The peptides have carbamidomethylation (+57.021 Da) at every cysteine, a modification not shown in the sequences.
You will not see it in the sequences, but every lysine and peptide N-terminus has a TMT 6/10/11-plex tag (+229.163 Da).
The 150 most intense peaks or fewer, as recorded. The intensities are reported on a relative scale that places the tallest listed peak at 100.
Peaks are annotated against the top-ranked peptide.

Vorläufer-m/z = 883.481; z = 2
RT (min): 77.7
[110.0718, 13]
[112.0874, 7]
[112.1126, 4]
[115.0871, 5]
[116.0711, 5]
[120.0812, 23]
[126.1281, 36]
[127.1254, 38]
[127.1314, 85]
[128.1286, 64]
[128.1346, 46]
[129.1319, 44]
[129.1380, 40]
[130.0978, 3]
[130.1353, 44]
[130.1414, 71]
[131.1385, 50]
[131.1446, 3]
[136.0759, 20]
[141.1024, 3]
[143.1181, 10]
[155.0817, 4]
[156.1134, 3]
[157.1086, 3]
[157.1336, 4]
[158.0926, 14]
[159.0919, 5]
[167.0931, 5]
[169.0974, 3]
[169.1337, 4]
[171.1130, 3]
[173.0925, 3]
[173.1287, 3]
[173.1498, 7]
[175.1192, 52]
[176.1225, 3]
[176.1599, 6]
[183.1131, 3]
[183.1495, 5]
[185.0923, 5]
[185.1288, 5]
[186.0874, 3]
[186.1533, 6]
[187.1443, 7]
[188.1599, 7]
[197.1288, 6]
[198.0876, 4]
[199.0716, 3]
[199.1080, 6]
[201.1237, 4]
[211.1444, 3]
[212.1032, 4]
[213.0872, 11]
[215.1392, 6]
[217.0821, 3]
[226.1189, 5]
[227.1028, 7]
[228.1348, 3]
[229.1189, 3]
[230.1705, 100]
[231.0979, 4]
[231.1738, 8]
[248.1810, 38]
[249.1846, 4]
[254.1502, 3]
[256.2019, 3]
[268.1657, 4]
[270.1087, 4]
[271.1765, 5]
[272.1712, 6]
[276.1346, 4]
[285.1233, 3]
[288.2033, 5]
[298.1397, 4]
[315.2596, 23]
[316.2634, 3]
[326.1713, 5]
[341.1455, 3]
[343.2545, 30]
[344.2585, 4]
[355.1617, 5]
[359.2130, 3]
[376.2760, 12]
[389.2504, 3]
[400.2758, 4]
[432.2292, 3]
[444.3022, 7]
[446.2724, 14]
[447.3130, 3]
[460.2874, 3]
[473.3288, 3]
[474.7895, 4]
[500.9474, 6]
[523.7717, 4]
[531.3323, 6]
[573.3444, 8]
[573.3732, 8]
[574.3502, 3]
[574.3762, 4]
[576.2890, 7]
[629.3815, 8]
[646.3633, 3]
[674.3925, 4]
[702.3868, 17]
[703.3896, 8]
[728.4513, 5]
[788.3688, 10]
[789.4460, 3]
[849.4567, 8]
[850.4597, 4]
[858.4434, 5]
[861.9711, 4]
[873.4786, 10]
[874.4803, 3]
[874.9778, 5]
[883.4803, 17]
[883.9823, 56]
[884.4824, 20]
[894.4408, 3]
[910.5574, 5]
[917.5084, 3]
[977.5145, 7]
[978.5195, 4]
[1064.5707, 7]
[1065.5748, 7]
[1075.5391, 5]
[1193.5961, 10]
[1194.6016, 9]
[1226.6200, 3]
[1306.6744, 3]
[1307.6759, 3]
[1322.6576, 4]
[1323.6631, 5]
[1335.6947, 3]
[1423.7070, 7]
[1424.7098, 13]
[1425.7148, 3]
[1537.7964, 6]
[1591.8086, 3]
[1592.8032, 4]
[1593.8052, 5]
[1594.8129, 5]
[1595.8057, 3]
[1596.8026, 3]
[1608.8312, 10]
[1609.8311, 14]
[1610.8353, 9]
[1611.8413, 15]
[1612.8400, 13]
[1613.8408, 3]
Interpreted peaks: immonium R-NH3 = 112.09 | immonium F = 120.08 | reporter = 126.13 | reporter = 127.13 | reporter = 127.13 | reporter = 128.13 | reporter = 128.13 | reporter = 129.13 | reporter = 129.14 | reporter = 130.14 | reporter = 130.14 | reporter = 131.14 | reporter = 131.14 | y1-H2O = 157.11 | y1-NH3 = 158.09 | y1 = 175.12 | y1 iso1 = 176.12 | tag ion = 230.17 | tag ion iso1 = 231.17 | y2-NH3 = 271.18 | y2 = 288.20 | a1 = 315.26 | a1 iso1 = 316.26 | b1 = 343.25 | b1 iso1 = 344.26 | y3 = 389.25 | b2 = 444.30 | y4 = 460.29 | b3 = 573.34 | y5 = 573.37 | b3 iso1 = 574.35 | y5 iso1 = 574.38 | a4 = 674.39 | b4 = 702.39 | b4 iso1 = 703.39 | y7 = 789.45 | b5 = 849.46 | b5 iso1 = 850.46 | prec^2 = 883.48 | y8 = 917.51 | b6 = 977.51 | b6 iso1 = 978.52 | y9 = 1064.57 | y9 iso1 = 1065.57 | b8 = 1193.60 | b8 iso1 = 1194.60 | b9 = 1306.67 | b9 iso1 = 1307.68 | y11 = 1322.66 | y11 iso1 = 1323.66 | y12 = 1423.71
ID: LTEEFQSELATLR (very high, 99%)
Chemical formula: C75[13C]4H129N18[15N]O26 | Bonds covered: 11 of 12 | Stretches of unproven order: S7-E8

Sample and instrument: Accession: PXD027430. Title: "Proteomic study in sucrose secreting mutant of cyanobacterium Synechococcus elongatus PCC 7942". The sample was sourced from Synechococcus elongatus PCC 7942 = FACHB-805. Proteins were digested with trypsin. These spectra were measured on Q Exactive HF.